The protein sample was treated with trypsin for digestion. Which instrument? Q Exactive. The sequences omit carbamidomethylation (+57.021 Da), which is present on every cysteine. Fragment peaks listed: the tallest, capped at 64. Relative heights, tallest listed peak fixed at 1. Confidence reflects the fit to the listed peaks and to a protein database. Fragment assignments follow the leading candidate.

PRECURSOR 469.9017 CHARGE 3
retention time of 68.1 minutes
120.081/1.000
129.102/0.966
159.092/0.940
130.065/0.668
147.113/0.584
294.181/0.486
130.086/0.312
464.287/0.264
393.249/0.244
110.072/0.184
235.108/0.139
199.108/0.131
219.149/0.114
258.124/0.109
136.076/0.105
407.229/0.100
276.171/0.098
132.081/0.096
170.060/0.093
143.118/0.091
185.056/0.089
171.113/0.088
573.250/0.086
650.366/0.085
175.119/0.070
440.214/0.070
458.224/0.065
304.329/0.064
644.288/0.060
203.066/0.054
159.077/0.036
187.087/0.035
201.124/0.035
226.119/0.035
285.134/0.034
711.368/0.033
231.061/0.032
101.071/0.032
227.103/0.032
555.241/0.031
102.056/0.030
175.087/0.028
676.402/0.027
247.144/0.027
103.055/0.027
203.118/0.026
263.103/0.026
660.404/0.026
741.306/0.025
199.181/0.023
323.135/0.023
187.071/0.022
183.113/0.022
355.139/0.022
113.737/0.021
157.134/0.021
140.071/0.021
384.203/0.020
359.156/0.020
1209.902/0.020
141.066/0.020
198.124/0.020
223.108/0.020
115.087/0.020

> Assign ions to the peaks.
147.113: y(1)
294.181: y(2)
393.249: y(3)
464.287: y(4)
650.366: y(5)
231.061: b(2)
359.156: b(3)
458.224: b(4)
573.250: b(5)
644.288: b(6)
129.102: y(1)-H2O
130.086: y(1)-NH3
276.171: y(2)-H2O
440.214: b(4)-H2O
555.241: b(5)-H2O
741.306: b(7)-NH3
203.066: a(2)
143.118: internal-AV-CO
159.077: internal-DA-CO
171.113: internal-AV
187.071: internal-DA
219.149: internal-VF-CO
247.144: internal-VF
258.124: internal-WA
120.081: immonium F
159.092: immonium W

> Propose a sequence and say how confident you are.
DDKVDANWAVFK
Estimated confidence: very high
Competing matches: none

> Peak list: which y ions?
y1, y2, y3, y4 and y5.

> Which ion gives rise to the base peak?
That's immonium F at m/z 120.081, in other words the immonium ion of phenylalanine.